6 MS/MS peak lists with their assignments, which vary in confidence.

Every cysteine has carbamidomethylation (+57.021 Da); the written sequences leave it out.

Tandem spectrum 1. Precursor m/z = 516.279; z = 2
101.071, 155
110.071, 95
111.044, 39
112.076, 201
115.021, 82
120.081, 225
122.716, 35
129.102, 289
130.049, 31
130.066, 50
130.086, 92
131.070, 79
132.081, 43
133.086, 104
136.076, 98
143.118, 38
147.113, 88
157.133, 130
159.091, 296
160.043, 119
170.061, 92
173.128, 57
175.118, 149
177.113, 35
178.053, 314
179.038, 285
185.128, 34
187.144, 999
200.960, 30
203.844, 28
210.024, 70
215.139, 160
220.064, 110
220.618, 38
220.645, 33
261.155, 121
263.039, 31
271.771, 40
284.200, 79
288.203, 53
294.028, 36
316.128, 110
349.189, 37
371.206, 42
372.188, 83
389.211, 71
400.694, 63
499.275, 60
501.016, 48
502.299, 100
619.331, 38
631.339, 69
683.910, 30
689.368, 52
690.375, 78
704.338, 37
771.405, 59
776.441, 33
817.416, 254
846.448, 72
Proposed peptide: TLWEIQNK [99%]
Neutral mass: 1030.543 Da
Fragment annotation:
  147.113 y1 +K
  261.155 y2 +N
  389.211 y3 +Q
  502.299 y4 +I
  631.339 y5 +E
  817.416 y6 +W
  215.139 b2 +TL
  771.405 b6
  129.102 y1-H2O
  130.086 y1-NH3
  372.188 y3-NH3
  400.694 y6-NH3(2+)
  187.144 a2
  101.071 imm Q
  159.091 imm W

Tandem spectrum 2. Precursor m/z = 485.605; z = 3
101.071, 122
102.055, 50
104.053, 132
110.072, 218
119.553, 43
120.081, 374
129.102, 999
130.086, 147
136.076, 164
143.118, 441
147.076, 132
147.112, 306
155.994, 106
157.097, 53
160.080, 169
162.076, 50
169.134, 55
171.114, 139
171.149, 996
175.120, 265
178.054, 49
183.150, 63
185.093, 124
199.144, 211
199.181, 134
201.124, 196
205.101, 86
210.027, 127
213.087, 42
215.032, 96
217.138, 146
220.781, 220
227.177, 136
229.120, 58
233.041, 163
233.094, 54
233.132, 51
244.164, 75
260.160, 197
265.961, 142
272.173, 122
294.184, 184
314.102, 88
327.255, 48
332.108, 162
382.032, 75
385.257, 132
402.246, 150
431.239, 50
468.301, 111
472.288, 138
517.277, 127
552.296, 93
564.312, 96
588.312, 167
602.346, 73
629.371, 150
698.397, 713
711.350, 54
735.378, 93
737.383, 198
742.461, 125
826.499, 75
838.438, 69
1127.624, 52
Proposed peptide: VVESDVKPGLHFK [99%]
Neutral mass: 1453.793 Da
Fragment annotation:
  147.112 y1 +K
  294.184 y2 +F
  431.239 y3 +H
  698.397 y6 +PGL
  826.499 y7 +K
  1127.624 y10 +SDV
  564.312 y10(2+)
  199.144 b2 +VV
  129.102 y1-H2O
  130.086 y1-NH3
  171.149 a2
  332.108 internal ESD
  552.296 internal PGLHF
  102.055 imm E
  110.072 imm H
  120.081 imm F

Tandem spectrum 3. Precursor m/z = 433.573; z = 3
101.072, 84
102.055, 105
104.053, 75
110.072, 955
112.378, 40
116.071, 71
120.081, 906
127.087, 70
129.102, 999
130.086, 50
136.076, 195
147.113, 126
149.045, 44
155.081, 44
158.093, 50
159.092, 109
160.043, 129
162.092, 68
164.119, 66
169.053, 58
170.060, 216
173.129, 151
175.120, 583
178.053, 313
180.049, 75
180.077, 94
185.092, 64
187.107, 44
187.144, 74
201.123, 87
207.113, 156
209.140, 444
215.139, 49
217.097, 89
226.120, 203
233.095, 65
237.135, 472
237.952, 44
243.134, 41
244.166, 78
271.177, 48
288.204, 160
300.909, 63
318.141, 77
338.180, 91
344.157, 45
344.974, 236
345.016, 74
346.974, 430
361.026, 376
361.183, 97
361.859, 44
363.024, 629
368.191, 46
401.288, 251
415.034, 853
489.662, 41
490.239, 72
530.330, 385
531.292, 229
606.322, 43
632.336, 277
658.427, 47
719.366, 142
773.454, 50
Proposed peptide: HVTTSDKELLR [99%]
Neutral mass: 1297.697 Da
Fragment annotation:
  175.120 y1 +R
  288.204 y2 +L
  401.288 y3 +L
  530.330 y4 +E
  658.427 y5 +K
  773.454 y6 +D
  237.135 b2 +HV
  338.180 b3 +T
  158.093 y1-NH3
  271.177 y2-NH3
  209.140 a2
  102.055 imm E
  110.072 imm H

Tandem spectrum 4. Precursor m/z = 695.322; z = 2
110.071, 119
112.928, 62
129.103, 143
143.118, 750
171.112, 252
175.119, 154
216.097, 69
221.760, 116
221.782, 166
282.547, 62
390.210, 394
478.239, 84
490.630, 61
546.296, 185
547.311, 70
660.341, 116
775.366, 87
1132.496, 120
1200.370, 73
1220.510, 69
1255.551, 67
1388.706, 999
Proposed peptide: GISGGDQDNGVSQR [65%]; else GLSGGDQDNGVSQR [30%]
The sequence fits with Ile and with Leu.
Neutral mass: 1388.629 Da
Fragment annotation, assuming the first:
  175.119 y1 +R
  390.210 y3 +SQ
  546.296 y5 +GV
  660.341 y6 +N
  775.366 y7 +D
  1132.496 y11
  171.112 b2 +GI
  143.118 a2
  216.097 internal SQ

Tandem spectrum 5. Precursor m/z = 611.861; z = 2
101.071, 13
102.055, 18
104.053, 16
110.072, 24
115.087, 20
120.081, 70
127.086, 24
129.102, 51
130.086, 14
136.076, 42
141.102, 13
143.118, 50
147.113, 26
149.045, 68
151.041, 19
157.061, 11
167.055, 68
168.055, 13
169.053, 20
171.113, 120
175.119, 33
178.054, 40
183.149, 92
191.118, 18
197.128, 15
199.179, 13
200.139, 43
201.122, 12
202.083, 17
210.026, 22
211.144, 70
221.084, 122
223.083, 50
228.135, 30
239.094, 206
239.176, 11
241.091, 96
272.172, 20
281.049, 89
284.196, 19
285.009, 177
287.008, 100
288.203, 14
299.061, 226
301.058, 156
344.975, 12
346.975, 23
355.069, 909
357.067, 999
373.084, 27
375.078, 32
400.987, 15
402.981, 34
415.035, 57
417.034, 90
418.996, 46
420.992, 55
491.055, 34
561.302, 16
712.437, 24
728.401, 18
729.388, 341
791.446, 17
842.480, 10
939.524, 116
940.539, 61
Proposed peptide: VALPLPAGSEIR [90%]
Neutral mass: 1221.707 Da
Fragment annotation:
  175.119 y1 +R
  288.203 y2 +I
  561.302 y5 +GSE
  729.388 y7 +PA
  842.480 y8 +L
  939.524 y9 +P
  171.113 b2 +VA
  284.196 b3 +L
  143.118 a2
  102.055 imm E

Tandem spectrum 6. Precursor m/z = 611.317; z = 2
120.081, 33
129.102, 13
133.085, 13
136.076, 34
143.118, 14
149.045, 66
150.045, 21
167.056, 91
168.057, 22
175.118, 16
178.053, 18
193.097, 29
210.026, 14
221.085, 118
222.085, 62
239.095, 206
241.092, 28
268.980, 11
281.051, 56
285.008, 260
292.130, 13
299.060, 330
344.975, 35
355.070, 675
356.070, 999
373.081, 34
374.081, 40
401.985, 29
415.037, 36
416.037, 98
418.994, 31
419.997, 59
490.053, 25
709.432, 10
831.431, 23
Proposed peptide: GYAVDELIWR [90%]
Neutral mass: 1220.619 Da
Fragment annotation:
  175.118 y1 +R
  831.431 y6
  292.130 b3 +GYA
  193.097 a2
  136.076 imm Y

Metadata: The protein sample was treated with trypsin for digestion. Analysis was carried out on Orbitrap Fusion. Processing: isotope clusters collapsed and converted to charge 1; other peaks left as measured.